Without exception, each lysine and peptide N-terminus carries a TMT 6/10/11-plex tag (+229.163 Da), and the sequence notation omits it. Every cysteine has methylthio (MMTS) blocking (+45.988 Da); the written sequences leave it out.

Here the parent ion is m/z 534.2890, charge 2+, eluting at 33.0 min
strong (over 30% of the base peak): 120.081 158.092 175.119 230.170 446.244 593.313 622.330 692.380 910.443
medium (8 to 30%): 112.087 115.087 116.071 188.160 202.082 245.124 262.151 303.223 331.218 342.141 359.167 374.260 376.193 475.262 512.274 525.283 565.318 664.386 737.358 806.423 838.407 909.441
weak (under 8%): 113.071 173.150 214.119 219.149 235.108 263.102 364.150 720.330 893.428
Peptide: TDFVNSR
Estimated confidence: 99%
Close rivals: nothing close
Elemental formula: C43[13C]4H75N12[15N]O15
Calculated monoisotopic mass: 1066.5610 Da
Bonds covered: 6 of 6
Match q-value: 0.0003
Protein match: Plakophilin-2 (PKP2, A0A5F9CBV1)
Residues: 757-763
Protein's organism: Oryctolagus cuniculus
Observed mass: 1066.563 Da
Matched peaks: 446.244 [b2+] | 593.313 [b3+] | 175.119 [y1+] | 622.330 [y5+] | 230.170 [whole tag] | 120.081 [Imm-F] | 158.092 [y1-NH3+] | 692.380 [b4+] | 112.087 [Imm-R-NH3] | 359.167 [y3-NH3+] | 245.124 [y2-NH3+] | 737.358 [y6+] | 565.318 [a3+] | 664.386 [a4+] | 262.151 [y2+] | 806.423 [b5+] | 376.193 [y3+] | 525.283 [precursor-H2O++] | 331.218 [b1+] | 202.082 [int NS] | 303.223 [a1+] | 475.262 [y4+] | 235.108 [int DF-CO] | 263.102 [int DF] | 214.119 [int VN] | 720.330 [y6-NH3+]

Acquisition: The sample originates from Oryctolagus cuniculus. LV myocardium lysed in SDC/urea, TCEP/MMTS, acetone precipitation, Lys-C/trypsin digestion, TMT 10-plex labelling and pooling, high-pH reversed-phase fractionation, microflow (HALO C18, 1 mm) or nanoflow LC on Q Exactive Plus, positive mode MS2. Conditions of this sample: strain: New Zealand White; material: left ventricular myocardium; tmt channels: daunorubicin-treated and saline control, 3 animals each. Enzyme: trypsin. The fragments were produced by HCD.